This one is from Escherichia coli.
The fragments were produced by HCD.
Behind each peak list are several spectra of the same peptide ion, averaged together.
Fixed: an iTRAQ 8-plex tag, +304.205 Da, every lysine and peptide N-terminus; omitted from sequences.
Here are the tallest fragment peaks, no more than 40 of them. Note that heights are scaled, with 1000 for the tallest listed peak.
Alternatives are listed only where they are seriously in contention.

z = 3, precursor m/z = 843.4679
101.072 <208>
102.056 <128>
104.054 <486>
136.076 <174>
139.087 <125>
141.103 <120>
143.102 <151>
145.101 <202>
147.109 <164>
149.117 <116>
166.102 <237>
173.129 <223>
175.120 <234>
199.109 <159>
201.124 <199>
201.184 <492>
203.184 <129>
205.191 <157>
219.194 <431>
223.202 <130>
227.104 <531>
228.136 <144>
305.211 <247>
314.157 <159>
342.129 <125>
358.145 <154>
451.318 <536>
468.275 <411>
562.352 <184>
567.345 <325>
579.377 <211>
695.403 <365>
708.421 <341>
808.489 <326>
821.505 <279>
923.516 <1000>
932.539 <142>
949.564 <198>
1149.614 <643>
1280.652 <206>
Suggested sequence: YVQIDPEMVTVQLEQK
Chance of being right: 99%
Formula: C99[13C]14H186N26[15N]2O34S; Monoisotopic mass: 2527.3817 Da; Cleavages seen: 12 of 15; Residues whose order the peaks leave open: P6-E7, V9-V11
Ions assigned:
923.516 b5
1149.614 b7
451.318 y1
227.104 int(PE)
104.054 immonium M
468.275 b1
695.403 b3
708.421 y3
808.489 b4
567.345 b2
821.505 y4
305.211 tag ion
173.129 int(VT-CO)
579.377 y2
101.072 immonium Q
1280.652 b8
201.124 int(VT)
949.564 y5
562.352 y2-NH3
136.076 immonium Y
199.109 int(PE-CO)
358.145 int(PEM)
228.136 int(VQ)
932.539 y5-NH3
102.056 immonium E
342.129 int(DPE)